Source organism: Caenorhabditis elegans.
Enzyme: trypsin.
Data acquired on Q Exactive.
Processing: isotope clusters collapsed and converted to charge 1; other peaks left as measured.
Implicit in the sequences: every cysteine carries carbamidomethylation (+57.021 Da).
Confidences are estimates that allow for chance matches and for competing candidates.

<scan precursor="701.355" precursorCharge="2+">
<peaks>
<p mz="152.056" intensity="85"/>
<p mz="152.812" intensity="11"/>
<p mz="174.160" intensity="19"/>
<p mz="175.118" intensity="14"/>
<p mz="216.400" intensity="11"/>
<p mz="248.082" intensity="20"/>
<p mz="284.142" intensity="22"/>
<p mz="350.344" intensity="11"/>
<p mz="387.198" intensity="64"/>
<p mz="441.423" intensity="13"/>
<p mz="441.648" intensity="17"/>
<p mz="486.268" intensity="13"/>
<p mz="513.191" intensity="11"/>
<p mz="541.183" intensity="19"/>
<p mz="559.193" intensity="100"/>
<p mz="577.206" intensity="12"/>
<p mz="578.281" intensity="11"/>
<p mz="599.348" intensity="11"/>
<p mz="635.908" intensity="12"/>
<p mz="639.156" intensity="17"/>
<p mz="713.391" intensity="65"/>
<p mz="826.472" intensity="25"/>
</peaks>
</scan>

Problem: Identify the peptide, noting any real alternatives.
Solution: EDLSMLNIVPDR (confident)

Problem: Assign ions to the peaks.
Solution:
713.391,y6
387.198,y3
826.472,y7
175.118,y1
486.268,y4
599.348,y5

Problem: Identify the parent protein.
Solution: glutamate--tRNA ligase (ears-1, Q23315), residues 250 to 261.

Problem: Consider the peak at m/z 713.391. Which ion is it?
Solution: m/z 713.391 is labelled y6, which refers to the last 6 residues (NIVPDR), charge 1+.

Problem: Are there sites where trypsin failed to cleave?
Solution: There are none.